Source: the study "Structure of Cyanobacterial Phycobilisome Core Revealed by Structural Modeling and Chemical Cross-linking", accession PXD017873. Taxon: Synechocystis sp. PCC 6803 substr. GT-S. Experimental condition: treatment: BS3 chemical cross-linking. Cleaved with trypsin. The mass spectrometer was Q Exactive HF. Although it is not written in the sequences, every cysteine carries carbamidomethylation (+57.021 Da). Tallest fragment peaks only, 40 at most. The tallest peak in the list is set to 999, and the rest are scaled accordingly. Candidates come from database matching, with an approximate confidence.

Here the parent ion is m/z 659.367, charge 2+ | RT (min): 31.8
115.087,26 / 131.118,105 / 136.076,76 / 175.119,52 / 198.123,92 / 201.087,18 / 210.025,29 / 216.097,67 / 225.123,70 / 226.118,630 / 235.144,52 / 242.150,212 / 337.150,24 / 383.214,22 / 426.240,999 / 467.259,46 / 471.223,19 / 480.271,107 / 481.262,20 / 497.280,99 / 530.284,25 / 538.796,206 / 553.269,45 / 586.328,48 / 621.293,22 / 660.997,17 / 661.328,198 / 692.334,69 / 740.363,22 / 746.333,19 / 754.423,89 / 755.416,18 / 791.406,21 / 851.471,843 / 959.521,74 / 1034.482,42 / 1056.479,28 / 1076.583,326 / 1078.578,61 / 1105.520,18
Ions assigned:
175.119,y1
198.123,internal-QP-28
216.097,internal-GTG
225.123,b2-17
226.118,internal-QP
242.150,b2
426.240,y9^2
467.259,b4
481.262,y10-18^2
530.284,y11-17^2
538.796,y11^2
586.328,y6
754.423,y8
851.471,y9
1076.583,y11
Plausible peptides:
* LQPQPPAPGTGVR (90%)
Share of listed intensity explained: 75%
Backbone bonds with an ion: 5 of 12
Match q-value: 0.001
Protein match: Sll1640 protein (sll1640, P73046)
Position in protein: 7-19
Organism: Synechocystis sp.